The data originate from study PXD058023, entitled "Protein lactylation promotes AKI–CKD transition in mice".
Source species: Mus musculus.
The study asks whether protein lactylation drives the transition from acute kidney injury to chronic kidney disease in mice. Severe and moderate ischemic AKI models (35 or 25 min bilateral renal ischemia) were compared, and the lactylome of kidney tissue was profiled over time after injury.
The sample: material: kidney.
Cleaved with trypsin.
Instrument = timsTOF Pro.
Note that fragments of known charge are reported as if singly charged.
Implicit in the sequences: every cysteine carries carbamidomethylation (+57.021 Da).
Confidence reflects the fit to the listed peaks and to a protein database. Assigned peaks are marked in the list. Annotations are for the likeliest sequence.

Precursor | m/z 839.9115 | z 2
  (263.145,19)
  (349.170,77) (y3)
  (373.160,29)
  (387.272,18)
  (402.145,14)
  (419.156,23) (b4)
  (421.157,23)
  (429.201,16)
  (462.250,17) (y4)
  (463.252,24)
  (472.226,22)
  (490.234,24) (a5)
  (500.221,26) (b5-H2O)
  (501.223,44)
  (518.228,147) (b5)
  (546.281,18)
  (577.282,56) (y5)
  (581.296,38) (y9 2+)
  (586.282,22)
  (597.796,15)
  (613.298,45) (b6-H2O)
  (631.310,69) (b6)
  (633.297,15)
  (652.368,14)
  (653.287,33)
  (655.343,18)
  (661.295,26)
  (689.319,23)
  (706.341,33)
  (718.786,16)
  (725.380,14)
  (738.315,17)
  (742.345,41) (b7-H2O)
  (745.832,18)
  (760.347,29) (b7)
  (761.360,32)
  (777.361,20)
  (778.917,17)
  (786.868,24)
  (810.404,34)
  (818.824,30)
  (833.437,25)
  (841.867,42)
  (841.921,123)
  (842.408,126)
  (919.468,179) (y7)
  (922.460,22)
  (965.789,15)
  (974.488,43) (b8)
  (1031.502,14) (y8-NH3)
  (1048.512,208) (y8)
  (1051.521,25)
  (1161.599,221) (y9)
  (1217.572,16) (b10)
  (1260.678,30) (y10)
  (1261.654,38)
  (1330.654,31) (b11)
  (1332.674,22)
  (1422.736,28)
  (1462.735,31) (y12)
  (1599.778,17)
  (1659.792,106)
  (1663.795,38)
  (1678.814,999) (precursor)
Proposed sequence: ESMAVLEK(+86.04)QDISDK
Posterior probability: 90%
Other possibilities: -
Error: -2.8 ppm; Protein: Calcium-binding protein 39 (Cab39, Q06138); Location: 21-34; Taxon: Mus musculus; Order not shown by the fragments: E1-S2, M3-A4, S12-K14